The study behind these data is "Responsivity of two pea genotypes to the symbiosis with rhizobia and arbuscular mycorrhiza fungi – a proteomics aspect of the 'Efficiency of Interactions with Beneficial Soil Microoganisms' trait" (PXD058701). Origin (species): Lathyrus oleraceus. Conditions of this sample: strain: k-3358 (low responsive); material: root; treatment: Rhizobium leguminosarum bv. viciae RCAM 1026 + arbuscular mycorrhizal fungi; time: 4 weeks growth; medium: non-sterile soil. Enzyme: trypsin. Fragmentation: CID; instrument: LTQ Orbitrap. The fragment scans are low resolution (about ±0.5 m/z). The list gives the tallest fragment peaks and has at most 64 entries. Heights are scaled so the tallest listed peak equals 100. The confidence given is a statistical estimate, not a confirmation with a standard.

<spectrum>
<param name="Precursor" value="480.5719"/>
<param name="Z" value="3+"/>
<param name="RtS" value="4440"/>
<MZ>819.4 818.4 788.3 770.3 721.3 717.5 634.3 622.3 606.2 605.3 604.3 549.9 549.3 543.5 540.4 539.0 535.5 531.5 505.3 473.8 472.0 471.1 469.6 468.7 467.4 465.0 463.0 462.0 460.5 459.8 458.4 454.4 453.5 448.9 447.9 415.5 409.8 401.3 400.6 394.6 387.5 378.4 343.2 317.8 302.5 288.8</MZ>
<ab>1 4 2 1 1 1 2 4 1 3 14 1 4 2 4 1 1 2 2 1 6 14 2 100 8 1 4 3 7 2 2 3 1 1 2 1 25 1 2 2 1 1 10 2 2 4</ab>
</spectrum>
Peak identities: y5(2+) 317.8, y3 343.2, y7(2+) 409.8, y4 471.1, y4+i 472.0, b10-H2O(2+) 540.4, b10(2+) 549.3, b6-H2O 604.3, b6 622.3, y7 818.4, y7+i 819.4
Proposed peptide: EAGHQVPSYQPAR
Confidence: 0.90
Also possible: none in contention
PTMs: none | Elemental formula: C62H94N20O20 | Calculated monoisotopic mass: 1438.6953 Da | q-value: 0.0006 | Measured neutral mass: 1438.694 Da